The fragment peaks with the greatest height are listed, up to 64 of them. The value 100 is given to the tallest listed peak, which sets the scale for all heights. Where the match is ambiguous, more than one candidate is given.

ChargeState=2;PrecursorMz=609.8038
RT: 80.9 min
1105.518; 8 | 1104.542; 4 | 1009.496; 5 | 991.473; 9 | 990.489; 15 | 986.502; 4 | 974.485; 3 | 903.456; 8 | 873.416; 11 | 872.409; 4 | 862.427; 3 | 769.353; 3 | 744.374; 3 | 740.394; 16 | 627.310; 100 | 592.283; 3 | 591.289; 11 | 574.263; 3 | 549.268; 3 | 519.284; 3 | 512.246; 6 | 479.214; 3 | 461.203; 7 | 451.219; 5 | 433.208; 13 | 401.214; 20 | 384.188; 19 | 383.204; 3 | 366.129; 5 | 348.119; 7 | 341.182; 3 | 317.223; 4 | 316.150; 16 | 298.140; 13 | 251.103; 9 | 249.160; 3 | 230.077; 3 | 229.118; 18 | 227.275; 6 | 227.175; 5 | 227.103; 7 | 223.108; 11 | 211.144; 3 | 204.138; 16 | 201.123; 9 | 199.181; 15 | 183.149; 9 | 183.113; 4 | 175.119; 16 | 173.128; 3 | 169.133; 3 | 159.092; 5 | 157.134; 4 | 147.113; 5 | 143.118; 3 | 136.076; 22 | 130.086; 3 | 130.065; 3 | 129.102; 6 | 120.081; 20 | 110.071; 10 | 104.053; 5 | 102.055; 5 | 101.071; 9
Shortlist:
  LDSYIPEPER (secure, 99%)
PTMs: none | Elemental formula: C54H83N13O19 | Theoretical neutral mass: 1217.5928 Da | Error: +0.2 ppm | Intensity explained: 62% | Bond coverage: 7 of 9 | Termini: one end was not made by the enzyme | Order taken from the database: P6-E7, P8-E9
Annotated peaks:
| m/z | ion |
|---|---|
| 627.310 | y5 |
| 136.076 | imm(Y) |
| 401.214 | y3 |
| 384.188 | y3-NH3 |
| 229.118 | b2 |
| 740.394 | y6 |
| 175.119 | y1 |
| 316.150 | b3 |
| 990.489 | y8 |
| 298.140 | b3-H2O |
| 223.108 | internal SY-CO |
| 183.149 | internal IP-CO |
| 201.123 | a2 |
| 251.103 | internal SY |
| 1105.518 | y9 |
| 903.456 | y7 |
| 227.103 | internal PE |
| 348.119 | internal DSY-H2O |
| 461.203 | b4-H2O |
| 512.246 | y4-H2O |
| 451.219 | a4 |
| 102.055 | imm(E) |
| 366.129 | internal DSY |
| 479.214 | b4 |
| 383.204 | y3-H2O |
| 211.144 | internal IP |

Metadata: Proteolysis was carried out with trypsin. MS/MS fragmentation: HCD.